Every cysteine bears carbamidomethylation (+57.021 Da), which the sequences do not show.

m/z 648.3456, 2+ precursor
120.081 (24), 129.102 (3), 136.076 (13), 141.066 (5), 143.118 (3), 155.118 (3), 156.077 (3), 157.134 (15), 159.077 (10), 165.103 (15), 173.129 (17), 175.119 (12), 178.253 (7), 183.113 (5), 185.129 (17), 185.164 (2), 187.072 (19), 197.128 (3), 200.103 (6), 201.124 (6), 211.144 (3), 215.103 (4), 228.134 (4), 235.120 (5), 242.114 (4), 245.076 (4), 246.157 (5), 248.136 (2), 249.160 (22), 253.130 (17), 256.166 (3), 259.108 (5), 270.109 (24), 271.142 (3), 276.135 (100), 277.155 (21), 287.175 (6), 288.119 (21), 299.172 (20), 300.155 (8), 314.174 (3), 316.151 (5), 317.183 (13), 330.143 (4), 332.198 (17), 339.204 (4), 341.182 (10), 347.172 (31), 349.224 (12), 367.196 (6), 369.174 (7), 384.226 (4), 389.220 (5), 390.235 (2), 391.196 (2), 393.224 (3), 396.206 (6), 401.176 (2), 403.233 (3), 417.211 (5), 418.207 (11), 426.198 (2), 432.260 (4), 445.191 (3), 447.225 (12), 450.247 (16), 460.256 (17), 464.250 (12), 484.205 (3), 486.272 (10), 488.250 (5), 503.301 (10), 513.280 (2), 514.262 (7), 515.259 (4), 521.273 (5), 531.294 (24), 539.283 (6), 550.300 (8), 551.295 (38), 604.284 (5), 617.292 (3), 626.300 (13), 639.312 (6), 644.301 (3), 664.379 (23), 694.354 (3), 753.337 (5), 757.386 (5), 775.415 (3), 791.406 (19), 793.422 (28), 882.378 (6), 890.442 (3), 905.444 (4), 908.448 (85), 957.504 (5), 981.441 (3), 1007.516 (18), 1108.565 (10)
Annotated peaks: 175.119 is y1, 347.172 is y3, 418.207 is y4, 515.259 is y5, 644.301 is y6, 757.386 is y7, 957.504 is y9, 339.204 is b4, 330.143 is y3-NH3, 401.176 is y4-NH3, 1108.565 is y11-NH3, 143.118 is a2
Interpretation: GLPASILEPAGDR (confidence 0.65) or something unlisted (confidence 0.35)
Precursor neutral mass: 1294.677 Da

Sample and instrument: Organism of origin: Moorella thermoacetica ATCC 39073. Conditions of this sample: strain: ATCC 39073. Protease: trypsin. Which instrument and fragmentation? Orbitrap Fusion Lumos and HCD.